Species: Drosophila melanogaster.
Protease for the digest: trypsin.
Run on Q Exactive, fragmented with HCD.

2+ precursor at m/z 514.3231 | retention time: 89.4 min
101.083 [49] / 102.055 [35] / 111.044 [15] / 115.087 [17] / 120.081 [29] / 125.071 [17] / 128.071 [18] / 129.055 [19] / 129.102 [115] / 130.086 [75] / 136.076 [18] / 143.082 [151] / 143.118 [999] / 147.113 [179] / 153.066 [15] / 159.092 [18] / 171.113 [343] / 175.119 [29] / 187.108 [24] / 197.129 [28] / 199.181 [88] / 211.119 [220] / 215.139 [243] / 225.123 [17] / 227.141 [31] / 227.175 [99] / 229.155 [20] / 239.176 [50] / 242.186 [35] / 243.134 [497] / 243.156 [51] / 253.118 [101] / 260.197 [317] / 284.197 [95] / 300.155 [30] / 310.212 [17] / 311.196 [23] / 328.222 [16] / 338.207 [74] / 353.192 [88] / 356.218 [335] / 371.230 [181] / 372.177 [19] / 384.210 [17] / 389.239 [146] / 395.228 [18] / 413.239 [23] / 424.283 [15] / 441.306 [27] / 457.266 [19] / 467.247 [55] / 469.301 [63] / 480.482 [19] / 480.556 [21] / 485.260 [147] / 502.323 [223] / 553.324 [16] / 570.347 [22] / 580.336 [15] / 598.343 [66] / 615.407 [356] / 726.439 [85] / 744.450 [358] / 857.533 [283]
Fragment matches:
  147.11 y1
  260.20 y2
  389.24 y3
  502.32 y4
  615.41 y5
  744.45 y6
  857.53 y7
  171.11 b2
  284.20 b3
  413.24 b4
  129.10 y1-H2O
  130.09 y1-NH3
  242.19 y2-H2O
  371.23 y3-H2O
  726.44 y6-H2O
  395.23 b4-H2O
  143.12 a2
  199.18 internal LL-CO
  215.14 internal LE-CO
  225.12 internal LE-H2O
  227.18 internal LL
  243.13 internal LE
  338.21 internal LLE-H2O
  356.22 internal LLE
  469.30 internal LLEL
  485.26 internal ELLE
  102.06 E immonium
Top hit: GLLELLELK
Confidence: near certain, 99%
Formula: C48H86N10O14 | Calculated monoisotopic mass: 1026.6325 Da | Error: -0.8 ppm | Share of listed intensity explained: 79% | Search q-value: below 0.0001 | Residues the ladder does not order: G1-L2